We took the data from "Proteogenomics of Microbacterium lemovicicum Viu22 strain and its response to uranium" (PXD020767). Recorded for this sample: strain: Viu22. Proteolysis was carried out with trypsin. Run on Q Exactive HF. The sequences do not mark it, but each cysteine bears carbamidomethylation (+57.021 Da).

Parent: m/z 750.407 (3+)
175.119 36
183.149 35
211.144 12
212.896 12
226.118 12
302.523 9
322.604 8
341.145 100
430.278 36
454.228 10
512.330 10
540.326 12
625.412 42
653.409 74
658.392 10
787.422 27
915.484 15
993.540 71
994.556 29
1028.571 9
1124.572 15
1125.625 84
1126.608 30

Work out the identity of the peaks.
175.119,y1+ +R
430.278,y4+ +AAI
658.392,y6+ +LD
787.422,y7+ +E
915.484,y8+ +Q
1028.571,y9+ +L
1125.625,y10+ +P
540.326,b6+
653.409,b7+ +L
993.540,b10+ +PQD
1124.572,b11+ +M
512.330,a6+
625.412,a7+
183.149,int. LP-CO
211.144,int. LP
226.118,int. PQ
341.145,int. PQD
454.228,int. LPQD

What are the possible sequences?
RGGLGVLPQDMPLQELDAAIR 99%

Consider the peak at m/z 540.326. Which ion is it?
What appears at m/z 540.326 is b6+, namely the first 6 residues (RGGLGV), charge 1+.

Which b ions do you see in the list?
b6, b7, b10 and b11.

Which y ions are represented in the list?
y1, y4, y6, y7, y8, y9 and y10.

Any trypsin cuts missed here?
The number of missed sites is 1: after R1.